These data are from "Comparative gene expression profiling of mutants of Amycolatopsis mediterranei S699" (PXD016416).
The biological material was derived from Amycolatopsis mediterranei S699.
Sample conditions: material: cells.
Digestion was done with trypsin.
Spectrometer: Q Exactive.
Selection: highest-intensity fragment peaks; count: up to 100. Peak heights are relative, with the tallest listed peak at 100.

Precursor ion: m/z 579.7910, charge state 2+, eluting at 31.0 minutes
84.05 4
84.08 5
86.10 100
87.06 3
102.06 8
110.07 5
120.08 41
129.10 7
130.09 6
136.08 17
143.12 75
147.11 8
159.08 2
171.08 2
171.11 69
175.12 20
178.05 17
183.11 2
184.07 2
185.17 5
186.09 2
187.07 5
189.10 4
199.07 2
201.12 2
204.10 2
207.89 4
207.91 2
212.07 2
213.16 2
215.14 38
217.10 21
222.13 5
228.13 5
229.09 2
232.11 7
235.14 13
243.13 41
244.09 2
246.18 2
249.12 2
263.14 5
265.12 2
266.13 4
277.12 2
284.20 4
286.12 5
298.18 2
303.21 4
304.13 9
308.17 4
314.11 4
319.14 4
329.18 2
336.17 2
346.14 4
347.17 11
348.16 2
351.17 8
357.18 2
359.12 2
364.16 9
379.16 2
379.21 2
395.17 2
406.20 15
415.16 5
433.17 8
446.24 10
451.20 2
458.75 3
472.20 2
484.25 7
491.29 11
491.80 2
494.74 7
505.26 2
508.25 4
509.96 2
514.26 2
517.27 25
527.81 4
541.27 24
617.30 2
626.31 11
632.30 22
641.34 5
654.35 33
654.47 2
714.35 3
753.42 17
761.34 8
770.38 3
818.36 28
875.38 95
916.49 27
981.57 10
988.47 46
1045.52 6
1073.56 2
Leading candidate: AVLGGEDAVGDR
Confidence: 99%
Precursor mass error: -0.2 ppm; Explained intensity: 49%; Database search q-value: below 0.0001; Organism: Amycolatopsis mediterranei; Precursor neutral mass: 1157.567 Da
Explained peaks: 84.05 -> Imm-E-H2O, 86.10 -> Imm-L/I, 102.06 -> Imm-E, 143.12 -> a(2), 159.08 -> int GE-CO, 171.11 -> b(2), 175.12 -> y(1), 185.17 -> int VL-CO, 187.07 -> int GE, 213.16 -> int VL, 228.13 -> int LGG, 244.09 -> int GGE, 284.20 -> b(3), 357.18 -> int LGGE, 446.24 -> y(4), 494.74 -> y(10)²⁺, 517.27 -> y(5), 632.30 -> y(6), 761.34 -> y(7), 818.36 -> y(8), 875.38 -> y(9), 988.47 -> y(10)
Probable second peptide in the scan: LEYVIGHAEK (2+, m/z 579.81): 147.11 -> y(1), 243.13 -> b(2), 406.20 -> b(3), 484.25 -> y(4), 505.26 -> b(4), 541.27 -> y(5), 654.35 -> y(6), 753.42 -> y(7), 916.49 -> y(8), 1045.52 -> y(9)